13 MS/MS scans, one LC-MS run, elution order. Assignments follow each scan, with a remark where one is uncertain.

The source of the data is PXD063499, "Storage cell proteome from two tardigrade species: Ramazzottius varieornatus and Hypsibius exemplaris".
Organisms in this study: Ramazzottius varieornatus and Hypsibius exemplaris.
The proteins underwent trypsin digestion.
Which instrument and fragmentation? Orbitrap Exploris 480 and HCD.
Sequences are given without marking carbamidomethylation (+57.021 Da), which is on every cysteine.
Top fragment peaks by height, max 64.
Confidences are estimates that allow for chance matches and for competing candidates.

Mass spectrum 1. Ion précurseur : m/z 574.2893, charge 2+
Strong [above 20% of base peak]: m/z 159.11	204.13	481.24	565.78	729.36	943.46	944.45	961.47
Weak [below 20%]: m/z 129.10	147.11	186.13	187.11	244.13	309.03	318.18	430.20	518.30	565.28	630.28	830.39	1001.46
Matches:
1. RSADAEVTNGK | 0.98
Protein match: Uncharacterized protein (RvY_00611, A0A1D1UDD1)
Ion assignments:
- y1-H2O, 129.10
- y1, 147.11
- y2-NH3, 187.11
- y2, 204.13
- y3, 318.18
- b4, 430.20
- y5, 518.30
- precursor-H2O²⁺, 565.28
- precursor-NH3²⁺, 565.78
- b6, 630.28
- b7, 729.36
- b8, 830.39
- b9, 944.45
- b10, 1001.46

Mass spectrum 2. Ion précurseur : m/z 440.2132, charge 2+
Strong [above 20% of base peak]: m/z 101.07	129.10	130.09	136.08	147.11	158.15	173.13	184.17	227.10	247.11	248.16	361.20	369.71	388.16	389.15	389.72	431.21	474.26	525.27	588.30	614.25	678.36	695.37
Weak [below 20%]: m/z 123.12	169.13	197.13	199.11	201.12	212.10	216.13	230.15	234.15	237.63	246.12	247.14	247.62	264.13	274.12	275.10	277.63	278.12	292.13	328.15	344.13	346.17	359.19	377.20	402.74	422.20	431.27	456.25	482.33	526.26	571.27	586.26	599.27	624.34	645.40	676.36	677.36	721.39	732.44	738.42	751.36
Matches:
1. QYNPETK | 0.99
Protein match: Thyroglobulin type-1 domain-containing protein (RvY_04314, A0A1D1URX1)
Ion assignments:
- a1, 101.07
- y1-H2O, 129.10
- y1-NH3, 130.09
- imm Y, 136.08
- y1, 147.11
- internal PE-CO, 199.11
- internal NP, 212.10
- internal PE, 227.10
- y2-H2O, 230.15
- y4²⁺, 237.63
- y2, 248.16
- a2, 264.13
- b2-H2O, 274.12
- b2-NH3, 275.10
- b2, 292.13
- internal PET, 328.15
- y3-H2O, 359.19
- y3, 377.20
- b3-H2O, 388.16
- b3-NH3, 389.15
- precursor-H2O²⁺, 431.21
- y4-H2O, 456.25
- y4, 474.26
- y5-NH3, 571.27
- y5, 588.30
- b5-H2O, 614.25
- y6, 751.36

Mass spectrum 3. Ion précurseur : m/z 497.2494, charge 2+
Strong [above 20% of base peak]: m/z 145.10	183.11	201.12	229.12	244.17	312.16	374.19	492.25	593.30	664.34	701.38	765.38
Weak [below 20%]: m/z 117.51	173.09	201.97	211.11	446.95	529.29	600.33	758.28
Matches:
1. EVTATTM[Oxidation]PK | 0.95
Protein match: Vitellogenin domain-containing protein (RvY_17524-1, A0A1D1W2G2)
Ion assignments:
- a2, 201.12
- b2-H2O, 211.11
- b2, 229.12
- y2, 244.17
- b3-H2O, 312.16
- y7-H2O²⁺, 374.19
- y4, 492.25
- y5, 593.30
- y6, 664.34
- y7-CH4SO, 701.38
- y7, 765.38

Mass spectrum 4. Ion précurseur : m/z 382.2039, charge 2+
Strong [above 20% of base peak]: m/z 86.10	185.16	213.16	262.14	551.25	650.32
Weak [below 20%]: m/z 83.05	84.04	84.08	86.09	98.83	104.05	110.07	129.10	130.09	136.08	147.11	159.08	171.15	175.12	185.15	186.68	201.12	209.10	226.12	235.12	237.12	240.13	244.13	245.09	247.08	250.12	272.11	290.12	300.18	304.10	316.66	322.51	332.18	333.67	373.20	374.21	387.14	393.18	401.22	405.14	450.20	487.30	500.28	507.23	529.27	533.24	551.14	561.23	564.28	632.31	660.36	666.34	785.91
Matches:
1. LVTGMDK | 0.98
Protein match: Vitellogenin (RvY_01073-1, A0A1D1UL42)
Ion assignments:
- imm K-NH3, 84.08
- imm L/I, 86.10
- imm M, 104.05
- y1-H2O, 129.10
- y1-NH3, 130.09
- y1, 147.11
- internal TG, 159.08
- a2, 185.16
- internal VT, 201.12
- b2, 213.16
- y2-H2O, 244.13
- internal MD, 247.08
- y2, 262.14
- internal TGM-H2O, 272.11
- internal TGM, 290.12
- internal GMD, 304.10
- y6-H2O²⁺, 316.66
- precursor-H2O²⁺, 373.20
- y3, 393.18
- internal TGMD, 405.14
- y4, 450.20
- y5-H2O, 533.24
- y5, 551.25
- y6-H2O, 632.31
- y6, 650.32

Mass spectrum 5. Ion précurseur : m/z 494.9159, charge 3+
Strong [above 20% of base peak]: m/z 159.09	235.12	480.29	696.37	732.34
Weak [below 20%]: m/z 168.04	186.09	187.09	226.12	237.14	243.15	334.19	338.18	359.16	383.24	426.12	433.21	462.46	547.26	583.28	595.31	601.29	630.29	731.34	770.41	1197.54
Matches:
1. KNPSSSWTDPHVK | 0.98
Protein match: Uncharacterized protein (RvY_09625-1, A0A1D1VA16)
Ion assignments:
- imm W, 159.09
- b2-NH3, 226.12
- internal PH, 235.12
- internal HV, 237.14
- b2, 243.15
- internal PHV, 334.19
- internal PSSS, 359.16
- y3, 383.24
- y7-NH3²⁺, 433.21
- y4, 480.29
- b6-H2O, 583.28
- y5, 595.31
- b6, 601.29
- y6, 696.37

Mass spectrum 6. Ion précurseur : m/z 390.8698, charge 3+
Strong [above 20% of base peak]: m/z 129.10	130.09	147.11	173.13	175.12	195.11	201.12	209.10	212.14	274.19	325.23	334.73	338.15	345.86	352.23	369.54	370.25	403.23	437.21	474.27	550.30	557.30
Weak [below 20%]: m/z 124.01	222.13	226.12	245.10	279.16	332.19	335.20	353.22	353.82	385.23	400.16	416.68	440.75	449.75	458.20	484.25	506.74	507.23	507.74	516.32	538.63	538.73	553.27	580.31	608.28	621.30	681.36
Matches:
1. AHEVLM[Oxidation]AEVR | 0.99
Protein match: Myosin motor domain-containing protein (RvY_13550-1, A0A1D1VTG9)
Ion assignments:
- y1, 175.12
- b2, 209.10
- y2, 274.19
- b3, 338.15
- precursor-CH4SO³⁺, 369.54
- y3, 403.23
- b4, 437.21
- y4, 474.27
- b5, 550.30
- y5-CH4SO, 557.30
- y5, 621.30

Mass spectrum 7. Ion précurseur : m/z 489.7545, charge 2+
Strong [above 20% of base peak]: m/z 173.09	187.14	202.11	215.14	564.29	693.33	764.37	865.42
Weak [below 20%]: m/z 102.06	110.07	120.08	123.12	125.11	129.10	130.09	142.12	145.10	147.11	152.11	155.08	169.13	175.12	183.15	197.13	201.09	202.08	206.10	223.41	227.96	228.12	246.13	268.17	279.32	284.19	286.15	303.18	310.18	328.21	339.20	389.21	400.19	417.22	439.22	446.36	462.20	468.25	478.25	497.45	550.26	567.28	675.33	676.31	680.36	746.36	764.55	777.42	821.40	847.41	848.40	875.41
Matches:
1. ITAEFNQR | 0.99
Protein match: SEA domain-containing protein (RvY_16167-1, A0A1D1VYW0)
Ion assignments:
- imm E, 102.06
- imm F, 120.08
- internal TA-CO, 145.10
- internal TA-H2O, 155.08
- internal TA, 173.09
- y1, 175.12
- a2, 187.14
- b2-H2O, 197.13
- internal AE, 201.09
- b2, 215.14
- b3-H2O, 268.17
- y2-NH3, 286.15
- y2, 303.18
- y3-NH3, 400.19
- y3, 417.22
- internal AEFN, 462.20
- y4, 564.29
- y5-H2O, 675.33
- y5, 693.33
- y6-H2O, 746.36
- y6, 764.37
- y7, 865.42

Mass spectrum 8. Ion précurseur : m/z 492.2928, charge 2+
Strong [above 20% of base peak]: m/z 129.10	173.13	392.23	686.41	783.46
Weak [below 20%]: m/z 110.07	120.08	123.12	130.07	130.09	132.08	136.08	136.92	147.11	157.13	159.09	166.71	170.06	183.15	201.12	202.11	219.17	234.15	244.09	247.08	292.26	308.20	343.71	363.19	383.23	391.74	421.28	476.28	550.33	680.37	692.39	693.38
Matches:
1. SLPPLIESK | 0.95
Protein match: Uncharacterized protein (RvY_08224-1, A0A1D1V516)
Ion assignments:
- y1-H2O, 129.10
- y1-NH3, 130.09
- y1, 147.11
- a2, 173.13
- b2, 201.12
- y2, 234.15
- y6²⁺, 343.71
- y3, 363.19
- y7-H2O²⁺, 383.23
- y7²⁺, 392.23
- y4, 476.28
- internal PPLIE, 550.33
- y6, 686.41
- y7, 783.46

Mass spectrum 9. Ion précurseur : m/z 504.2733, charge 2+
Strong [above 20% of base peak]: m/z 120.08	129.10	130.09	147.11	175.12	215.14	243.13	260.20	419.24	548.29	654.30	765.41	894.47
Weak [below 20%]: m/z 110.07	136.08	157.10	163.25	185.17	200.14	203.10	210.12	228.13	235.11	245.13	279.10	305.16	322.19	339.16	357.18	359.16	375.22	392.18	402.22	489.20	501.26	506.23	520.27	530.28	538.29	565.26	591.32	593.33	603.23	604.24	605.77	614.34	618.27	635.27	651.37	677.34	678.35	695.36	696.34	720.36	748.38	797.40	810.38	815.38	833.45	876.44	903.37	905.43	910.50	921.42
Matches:
1. LENLYDLK | 0.99
Protein match: Serpin domain-containing protein (RvY_19457-1, A0A1D1WAA6)
Ion assignments:
- y1-H2O, 129.10
- y1-NH3, 130.09
- imm Y, 136.08
- y1, 147.11
- a2, 215.14
- b2, 243.13
- y2, 260.20
- b3-H2O, 339.16
- b3, 357.18
- y3, 375.22
- internal LYD, 392.18
- internal NLYD, 506.23
- y4-H2O, 520.27
- y4, 538.29
- y5, 651.37
- y6-NH3, 748.38
- y6, 765.41
- y7-H2O, 876.44
- y7, 894.47
Probable second peptide in the scan: LVKDDEDFEPFR, charge 3, m/z 503.91; its peaks: y1 175.12, y2 322.19, y3 419.24, y4 548.29, y6 810.38, b7 815.38

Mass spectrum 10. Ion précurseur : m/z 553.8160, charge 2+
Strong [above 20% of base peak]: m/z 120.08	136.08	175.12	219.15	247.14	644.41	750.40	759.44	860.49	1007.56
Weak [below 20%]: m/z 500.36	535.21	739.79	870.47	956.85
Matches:
1. VFTDGSVIIR | 0.95
Protein match: cAMP-dependent protein kinase regulatory subunit (RvY_05431-1, A0A1D1UY23)
Ion assignments:
- imm F, 120.08
- y1, 175.12
- a2, 219.15
- b2, 247.14
- y4, 500.36
- y6, 644.41
- y7, 759.44
- y8, 860.49
- y9, 1007.56

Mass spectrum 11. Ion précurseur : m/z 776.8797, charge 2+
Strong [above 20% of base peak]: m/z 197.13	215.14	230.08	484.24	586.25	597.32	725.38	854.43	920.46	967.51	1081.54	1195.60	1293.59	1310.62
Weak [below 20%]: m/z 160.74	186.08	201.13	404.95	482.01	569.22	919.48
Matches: no reliable match

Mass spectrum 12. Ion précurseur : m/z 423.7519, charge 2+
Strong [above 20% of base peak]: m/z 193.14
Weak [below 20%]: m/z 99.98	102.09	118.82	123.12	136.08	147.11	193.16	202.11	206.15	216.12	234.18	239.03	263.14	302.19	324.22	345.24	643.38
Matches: unassigned

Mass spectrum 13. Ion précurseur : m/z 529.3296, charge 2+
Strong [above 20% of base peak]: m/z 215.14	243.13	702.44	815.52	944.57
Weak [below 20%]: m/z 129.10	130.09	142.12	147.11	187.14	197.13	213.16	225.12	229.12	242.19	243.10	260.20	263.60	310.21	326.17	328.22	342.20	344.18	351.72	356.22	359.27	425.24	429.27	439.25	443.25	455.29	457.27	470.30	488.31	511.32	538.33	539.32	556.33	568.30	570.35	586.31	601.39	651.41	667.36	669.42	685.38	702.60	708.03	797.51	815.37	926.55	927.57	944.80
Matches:
1. LEITLEVLK | 0.99
Protein match: Neurotransmitter-gated ion-channel ligand-binding domain-containing protein (RvY_06743-1, A0A1D1V301)
Ion assignments:
- y1-H2O, 129.10
- y1-NH3, 130.09
- y1, 147.11
- internal VL, 213.16
- a2, 215.14
- b2-H2O, 225.12
- internal EV, 229.12
- y2-H2O, 242.19
- b2, 243.13
- y2, 260.20
- internal EIT-H2O, 326.17
- a3, 328.22
- internal LEV, 342.20
- internal EIT, 344.18
- y6²⁺, 351.72
- b3, 356.22
- y3, 359.27
- a4, 429.27
- b4-H2O, 439.25
- internal TLEV, 443.25
- internal LEVL, 455.29
- b4, 457.27
- y4-H2O, 470.30
- y4, 488.31
- b5, 570.35
- y5, 601.39
- y6, 702.44
- y7-H2O, 797.51
- y7, 815.52
- y8-H2O, 926.55
- y8, 944.57